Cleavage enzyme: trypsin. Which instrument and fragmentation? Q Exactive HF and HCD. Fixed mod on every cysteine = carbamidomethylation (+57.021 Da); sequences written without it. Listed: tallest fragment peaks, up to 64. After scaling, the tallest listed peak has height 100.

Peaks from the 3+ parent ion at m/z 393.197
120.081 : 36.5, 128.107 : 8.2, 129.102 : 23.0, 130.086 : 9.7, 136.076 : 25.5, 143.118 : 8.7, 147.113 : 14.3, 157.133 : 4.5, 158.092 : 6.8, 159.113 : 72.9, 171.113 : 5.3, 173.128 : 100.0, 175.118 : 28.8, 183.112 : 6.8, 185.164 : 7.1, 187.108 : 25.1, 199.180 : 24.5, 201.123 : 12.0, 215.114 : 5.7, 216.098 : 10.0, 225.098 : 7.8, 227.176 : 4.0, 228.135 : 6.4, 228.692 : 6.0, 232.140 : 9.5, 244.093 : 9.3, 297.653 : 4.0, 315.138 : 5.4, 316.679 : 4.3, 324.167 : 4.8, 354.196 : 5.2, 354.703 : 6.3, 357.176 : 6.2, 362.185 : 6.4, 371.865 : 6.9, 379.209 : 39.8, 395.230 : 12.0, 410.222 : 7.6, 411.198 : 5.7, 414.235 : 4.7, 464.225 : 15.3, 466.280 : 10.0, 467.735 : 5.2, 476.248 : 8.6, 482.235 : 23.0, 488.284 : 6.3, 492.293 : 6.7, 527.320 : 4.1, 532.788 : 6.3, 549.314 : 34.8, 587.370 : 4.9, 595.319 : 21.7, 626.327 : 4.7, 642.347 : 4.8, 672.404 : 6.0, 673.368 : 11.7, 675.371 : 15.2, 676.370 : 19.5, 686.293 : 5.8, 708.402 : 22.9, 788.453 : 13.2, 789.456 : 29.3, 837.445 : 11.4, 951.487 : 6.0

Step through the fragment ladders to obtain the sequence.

With a charge of 3+, the precursor at m/z 393.197 amounts to 1176.569 Da as a neutral molecule.

y ladder from the C-terminus, baseline water + proton = 19.018:
y1 175.118: +156.100 = R
y2 232.140: +57.022 = G
y3 379.209: +147.069 = F
y4 492.293: +113.084 = L/I
y5 549.314: +57.021 = G
From: last y ion; to: whole peptide (MH+); difference: 628.26 = an unassigned stretch

The b ions, taken from the N-terminus, build up from a proton (1.007):
b2 225.098: +224.091 = a mass that would fit H + S
b3 324.167: +99.069 = V
b4 411.198: +87.031 = S
b5 482.235: +71.037 = A
b7 686.293: +204.058 = a mass that would fit G + M(+15.99)

Across the two ladders, b 482.235 to the complement of y 549.314: 147.03 = M(+15.99)

That gives {224.091}VSAM(ox)GLFGR; these steps do not settle the rest. Leu and Ile weigh the same, so both are written L.

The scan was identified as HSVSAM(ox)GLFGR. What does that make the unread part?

- HS: calculated 224.091, observed 224.091
Calculated mass 1176.571 Da; observed 1176.569 Da.

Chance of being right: 0.99
Peak labels:
120.08,Imm-F
158.09,y1-NH3
175.12,y1
215.11,y2-NH3
225.10,b2
232.14,y2
315.14,b6++
324.17,b3
362.19,y3-NH3
371.87,precursor-CH4SO+++
379.21,y3
411.20,b4
464.23,b5-H2O
482.24,b5
492.29,y4
549.31,y5
686.29,b7